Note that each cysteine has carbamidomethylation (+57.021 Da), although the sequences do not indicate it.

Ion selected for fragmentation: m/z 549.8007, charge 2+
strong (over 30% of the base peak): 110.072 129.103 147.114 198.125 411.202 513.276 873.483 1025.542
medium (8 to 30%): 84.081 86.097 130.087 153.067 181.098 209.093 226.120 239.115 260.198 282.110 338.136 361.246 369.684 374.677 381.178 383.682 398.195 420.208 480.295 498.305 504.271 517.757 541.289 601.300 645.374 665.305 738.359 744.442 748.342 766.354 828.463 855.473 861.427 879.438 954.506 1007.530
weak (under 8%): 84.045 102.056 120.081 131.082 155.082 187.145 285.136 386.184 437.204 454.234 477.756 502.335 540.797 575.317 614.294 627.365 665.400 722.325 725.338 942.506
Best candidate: W[+15.9949]IDLGHTIK
Est. probability: 0.98
Calculated mass: 1097.5869 Da
Precursor error: -0.1 ppm
Share of listed intensity explained: 38%
Order not fixed by the main ion series: W1-G5
Annotated peaks:
ion	m/z
K-NH3 immonium	84.081
L/I immonium	86.097
H immonium	110.072
y1-H2O	129.103
y1-NH3	130.087
y1	147.114
y2	260.198
y3	361.246
b6^2+	369.684
b7-H2O^2+	411.202
b7^2+	420.208
y4-H2O	480.295
y4	498.305
p-H2O^2+	540.797
p-NH3^2+	541.289
b5	601.300
b6	738.359

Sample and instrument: The sample was sourced from Borreliella burgdorferi. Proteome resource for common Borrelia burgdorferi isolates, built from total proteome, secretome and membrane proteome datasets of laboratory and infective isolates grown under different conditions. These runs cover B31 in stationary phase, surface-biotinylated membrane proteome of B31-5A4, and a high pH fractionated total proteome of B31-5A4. Experimental condition: run type: fraction series; strain: B31-5A4; extract: total proteome, high pH reversed-phase fractionation; fraction: fraction 9.